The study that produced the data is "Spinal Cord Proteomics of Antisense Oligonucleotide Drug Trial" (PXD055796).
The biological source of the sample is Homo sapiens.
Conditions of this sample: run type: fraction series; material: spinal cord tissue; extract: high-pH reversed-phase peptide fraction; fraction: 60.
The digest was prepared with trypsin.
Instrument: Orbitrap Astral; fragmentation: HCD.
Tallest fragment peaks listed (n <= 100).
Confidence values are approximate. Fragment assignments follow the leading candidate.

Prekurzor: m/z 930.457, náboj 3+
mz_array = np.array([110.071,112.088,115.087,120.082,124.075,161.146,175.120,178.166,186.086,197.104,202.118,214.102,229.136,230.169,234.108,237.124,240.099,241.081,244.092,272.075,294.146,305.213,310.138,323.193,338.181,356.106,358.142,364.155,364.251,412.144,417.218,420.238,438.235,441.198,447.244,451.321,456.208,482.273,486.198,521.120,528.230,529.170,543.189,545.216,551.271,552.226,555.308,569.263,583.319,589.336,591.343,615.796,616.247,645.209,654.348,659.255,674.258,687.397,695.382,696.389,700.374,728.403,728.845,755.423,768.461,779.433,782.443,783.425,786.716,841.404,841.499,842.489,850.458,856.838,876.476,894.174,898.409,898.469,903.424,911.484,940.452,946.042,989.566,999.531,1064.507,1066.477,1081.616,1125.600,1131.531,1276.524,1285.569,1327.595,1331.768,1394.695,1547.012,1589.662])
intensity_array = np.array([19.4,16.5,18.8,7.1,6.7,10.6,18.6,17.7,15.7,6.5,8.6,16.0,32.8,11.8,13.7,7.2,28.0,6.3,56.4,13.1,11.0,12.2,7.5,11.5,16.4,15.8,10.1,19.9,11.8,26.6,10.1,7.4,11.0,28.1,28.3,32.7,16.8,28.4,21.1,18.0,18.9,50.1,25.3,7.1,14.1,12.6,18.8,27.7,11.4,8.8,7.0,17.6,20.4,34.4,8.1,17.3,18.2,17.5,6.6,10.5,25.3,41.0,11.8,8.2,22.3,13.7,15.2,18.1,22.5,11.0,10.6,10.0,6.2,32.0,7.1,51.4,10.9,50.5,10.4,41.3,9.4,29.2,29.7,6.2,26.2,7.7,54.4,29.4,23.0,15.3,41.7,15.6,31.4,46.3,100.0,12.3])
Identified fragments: 451.321 is y1+, 842.489 is y4+, 989.566 is y5+, 420.238 is b1+, 696.389 is b3+, 783.425 is b4+, 911.484 is b5+, 555.308 is a2+, 755.423 is a4+, 120.082 is imm(F), 305.213 is intact tag
Candidate: (+304.21)-DYLSQC(+57.02)QQEQESFIDYK(+304.21)
Probability: 90%
Next best: none
Chemical formula: C110[13C]14H187N25[15N]4O41S
Intensity explained: 10%
Bonds covered: 7 of 16
Source protein: Cell cycle progression protein 1 (CCPG1, Q9ULG6)
Residues: 260-276
Order taken from the database: Y2-L3, C6-S12, I14-Y16